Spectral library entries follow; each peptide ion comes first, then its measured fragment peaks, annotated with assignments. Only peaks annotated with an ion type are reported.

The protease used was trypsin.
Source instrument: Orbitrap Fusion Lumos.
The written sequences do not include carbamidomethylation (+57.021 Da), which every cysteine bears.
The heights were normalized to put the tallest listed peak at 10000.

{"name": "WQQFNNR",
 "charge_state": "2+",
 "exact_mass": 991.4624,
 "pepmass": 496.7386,
 "peaks": [[101.071, 155, "Q immonium"], [112.087, 114, "R-17 immonium"], [120.081, 358, "F immonium"], [158.092, 147, "y1-17"], [159.092, 8257, "W immonium"], [175.119, 856, "y1"], [257.123, 184, "QQ internal"], [272.135, 403, "y2-17"], [287.149, 302, "a2"], [289.161, 590, "y2"], [298.118, 2566, "b2-17"], [315.145, 1311, "b2"], [403.204, 1312, "y3"], [443.206, 233, "b3"], [533.246, 482, "y4-17"], [550.273, 3933, "y4"], [661.306, 1898, "y5-17"], [678.331, 10000, "y5"], [789.363, 9873, "y6-17"], [806.389, 4570, "y6"]]}
Estimated probability: 99%